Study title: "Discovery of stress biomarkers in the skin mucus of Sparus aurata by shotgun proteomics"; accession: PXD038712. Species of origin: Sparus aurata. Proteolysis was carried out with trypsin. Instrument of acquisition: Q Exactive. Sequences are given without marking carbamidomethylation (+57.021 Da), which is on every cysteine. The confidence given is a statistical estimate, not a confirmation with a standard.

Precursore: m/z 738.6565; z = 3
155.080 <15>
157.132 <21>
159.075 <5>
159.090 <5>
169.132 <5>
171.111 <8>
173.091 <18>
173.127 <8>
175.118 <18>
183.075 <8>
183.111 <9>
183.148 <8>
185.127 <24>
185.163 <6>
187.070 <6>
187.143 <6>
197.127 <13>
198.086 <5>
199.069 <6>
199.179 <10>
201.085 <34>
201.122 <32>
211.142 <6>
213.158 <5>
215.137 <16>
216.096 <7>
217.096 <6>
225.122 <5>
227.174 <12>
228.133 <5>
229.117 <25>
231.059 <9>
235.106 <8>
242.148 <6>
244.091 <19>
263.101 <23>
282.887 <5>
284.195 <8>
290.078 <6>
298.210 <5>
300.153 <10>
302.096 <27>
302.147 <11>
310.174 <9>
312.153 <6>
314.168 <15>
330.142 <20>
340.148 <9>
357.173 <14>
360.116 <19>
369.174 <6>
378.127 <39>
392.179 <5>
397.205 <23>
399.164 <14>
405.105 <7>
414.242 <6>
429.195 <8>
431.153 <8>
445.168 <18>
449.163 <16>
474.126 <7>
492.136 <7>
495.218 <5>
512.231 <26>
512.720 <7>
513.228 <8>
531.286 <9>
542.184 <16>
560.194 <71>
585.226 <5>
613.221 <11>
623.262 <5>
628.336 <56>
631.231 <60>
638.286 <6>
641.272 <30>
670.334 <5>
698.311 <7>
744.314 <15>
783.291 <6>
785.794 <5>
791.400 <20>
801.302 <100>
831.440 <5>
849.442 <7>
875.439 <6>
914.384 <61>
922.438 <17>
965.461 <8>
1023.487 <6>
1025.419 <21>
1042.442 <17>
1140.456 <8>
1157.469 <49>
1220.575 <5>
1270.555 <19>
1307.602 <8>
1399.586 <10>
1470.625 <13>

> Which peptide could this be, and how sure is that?
[-17.0265]-QAFDDAIAELDQLCEDSYK
How sure: 99%

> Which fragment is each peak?
* 155.080 = a2
* 157.132 = AI-CO internal
* 159.075 = DA-CO internal
* 173.091 = AE-CO internal
* 183.075 = b2
* 185.127 = AI internal
* 187.070 = DA internal
* 201.085 = AE internal
* 216.096 = DQ-CO internal
* 231.059 = DD internal
* 235.106 = FD-CO internal
* 242.148 = QL internal
* 244.091 = DQ internal
* 263.101 = FD internal
* 290.078 = CE internal
* 300.153 = DAI internal
* 302.096 = DDA internal
* 302.147 = a3
* 310.174 = y2
* 314.168 = IAE internal
* 330.142 = b3
* 357.173 = LDQ internal
* 378.127 = FDD internal
* 397.205 = y3
* 405.105 = CED internal
* 429.195 = AELD internal
* 445.168 = b4
* 449.163 = AFDD internal
* 492.136 = CEDS internal
* 512.231 = y4
* 512.720 = y8-H2O²⁺
* 542.184 = b5-H2O
* 560.194 = b5
* 613.221 = b6-H2O
* 623.262 = y5-H2O
* 631.231 = b6
* 641.272 = y5
* 744.314 = b7
* 783.291 = y6-H2O
* 801.302 = y6
* 914.384 = y7
* 1025.419 = y8-NH3
* 1042.442 = y8
* 1157.469 = y9
* 1270.555 = y10
* 1399.586 = y11
* 1470.625 = y12
Probable second peptide in the scan: DLYANTVLSGGTTMYPGIADR (3+), giving y1 175.118, b2 229.117, b3 392.179, y5 531.286, y6 628.336, y7 791.400, y8 922.438, y9 1023.487